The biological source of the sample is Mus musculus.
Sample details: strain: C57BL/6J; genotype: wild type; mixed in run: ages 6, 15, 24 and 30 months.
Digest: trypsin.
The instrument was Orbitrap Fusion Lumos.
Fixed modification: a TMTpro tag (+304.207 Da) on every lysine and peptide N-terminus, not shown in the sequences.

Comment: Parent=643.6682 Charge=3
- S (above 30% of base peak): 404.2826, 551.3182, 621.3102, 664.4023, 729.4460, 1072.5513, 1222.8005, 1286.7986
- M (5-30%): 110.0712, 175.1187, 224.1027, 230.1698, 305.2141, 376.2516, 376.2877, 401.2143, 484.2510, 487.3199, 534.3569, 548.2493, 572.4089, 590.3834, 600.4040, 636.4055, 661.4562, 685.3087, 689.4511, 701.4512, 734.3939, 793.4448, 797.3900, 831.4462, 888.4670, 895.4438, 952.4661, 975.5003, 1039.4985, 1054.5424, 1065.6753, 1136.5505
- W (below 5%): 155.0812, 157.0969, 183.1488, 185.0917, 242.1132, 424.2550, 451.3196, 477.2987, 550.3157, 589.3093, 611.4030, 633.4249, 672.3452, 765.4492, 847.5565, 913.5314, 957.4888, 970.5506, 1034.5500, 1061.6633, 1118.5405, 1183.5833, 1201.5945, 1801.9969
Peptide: VM(+15.99)IEPSGPIHM(+15.99)PER - 99%
Chemical formula: C77[13C]7H138N20[15N]2O25S2; Monoisotopic mass: 1927.9820 Da; Backbone bonds with an ion: 11 of 13; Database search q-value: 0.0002; Protein: Nephronectin (Npnt, Q91V88); Protein positions: 259-272; Organism: Mus musculus; Residues whose order the peaks leave open: P8-I9, P12-E13
Explained peaks:
m/z 110.0712: imm H
m/z 155.0812: internal-GP
m/z 157.0969: internal-PS-28
m/z 175.1187: y1
m/z 185.0917: internal-PS
m/z 224.1027: internal-PSG-18
m/z 242.1132: internal-PSG
m/z 305.2141: intact tag
m/z 376.2877: a1
m/z 401.2143: y3
m/z 404.2826: b1
m/z 484.2510: y4-64
m/z 487.3199: b2-64
m/z 548.2493: y4
m/z 551.3182: b2
m/z 589.3093: internal-PSGPIH
m/z 600.4040: b3-64
m/z 621.3102: y5-64
m/z 636.4055: a3
m/z 664.4023: b3
m/z 685.3087: y5
m/z 729.4460: b4-64
m/z 734.3939: y6-64
m/z 765.4492: a4
m/z 793.4448: b4
m/z 831.4462: y7-64
m/z 888.4670: y8-64
m/z 895.4438: y7
m/z 913.5314: b6-64
m/z 952.4661: y8
m/z 970.5506: b7-64
m/z 975.5003: y9-64
m/z 1034.5500: b7
m/z 1039.4985: y9
m/z 1072.5513: y10-64
m/z 1118.5405: y10-18
m/z 1136.5505: y10
m/z 1201.5945: y11-64